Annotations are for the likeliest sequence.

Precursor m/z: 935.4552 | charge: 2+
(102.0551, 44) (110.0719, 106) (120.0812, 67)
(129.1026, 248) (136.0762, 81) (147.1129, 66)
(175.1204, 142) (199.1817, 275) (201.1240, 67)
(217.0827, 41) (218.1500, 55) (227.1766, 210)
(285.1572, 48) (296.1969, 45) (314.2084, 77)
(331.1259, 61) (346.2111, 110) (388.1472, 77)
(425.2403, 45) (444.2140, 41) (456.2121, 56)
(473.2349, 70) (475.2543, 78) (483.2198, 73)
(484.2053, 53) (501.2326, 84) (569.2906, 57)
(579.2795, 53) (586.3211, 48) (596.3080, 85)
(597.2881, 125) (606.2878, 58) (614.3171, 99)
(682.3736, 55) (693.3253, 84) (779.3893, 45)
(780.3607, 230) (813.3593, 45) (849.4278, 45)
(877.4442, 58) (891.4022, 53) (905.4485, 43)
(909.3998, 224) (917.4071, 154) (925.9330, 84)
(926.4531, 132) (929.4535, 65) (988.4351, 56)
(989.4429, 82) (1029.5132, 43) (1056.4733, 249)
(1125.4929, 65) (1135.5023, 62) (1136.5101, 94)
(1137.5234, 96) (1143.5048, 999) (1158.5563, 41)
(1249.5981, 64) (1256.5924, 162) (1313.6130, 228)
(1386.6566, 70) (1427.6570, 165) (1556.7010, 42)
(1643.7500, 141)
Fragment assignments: {"147.1129": "y1+ +K", "218.1500": "y2+ +A", "346.2111": "y4+ +GA", "475.2543": "y5+ +E", "693.3253": "y7+ +SM", "780.3607": "y8+ +S", "909.3998": "y9+ +E", "1056.4733": "y10+ +F", "1143.5048": "y11+ +S", "1256.5924": "y12+ +I", "1313.6130": "y13+ +G", "1427.6570": "y14+ +N", "1556.7010": "y15+ +E", "227.1766": "b2+ +IL", "314.2084": "b3+ +S", "614.3171": "b6+ +ENG", "129.1026": "y1-H2O+", "201.1240": "y2-NH3+", "891.4022": "y9-H2O+", "1125.4929": "y11-H2O+", "813.3593": "y16-H2O++", "296.1969": "b3-H2O+", "425.2403": "b4-H2O+", "596.3080": "b6-H2O+", "597.2881": "b6-NH3+", "199.1817": "a2+", "586.3211": "a6+", "926.4531": "prec-H2O++", "217.0827": "int SE", "285.1572": "int NGI", "331.1259": "int SEN", "388.1472": "int SENG", "444.2140": "int LSEN", "102.0551": "Imm-E", "120.0812": "Imm-F"}
Leading candidate: ILSENGISFESSMEGAAK
Assignment confidence: confident
Could also be: none
Molecular formula: C79H128N20O30S
Calculated monoisotopic mass: 1868.8826 Da
Error: +7.1 ppm
Intensity explained: 69%
Backbone bonds with an ion: 14 of 17
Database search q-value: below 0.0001

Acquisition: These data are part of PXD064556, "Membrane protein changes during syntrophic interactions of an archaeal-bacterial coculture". Species listed for the study: Nitratidesulfovibrio vulgaris str. Hildenborough and Methanococcus maripaludis S2. Experimental condition: material: whole cells; medium: CCMA medium, anaerobic, 37 °C; time: stationary phase. Proteins were subjected to digestion with trypsin. The mass spectrometer used was Orbitrap Exploris 480, with HCD as the fragmentation method.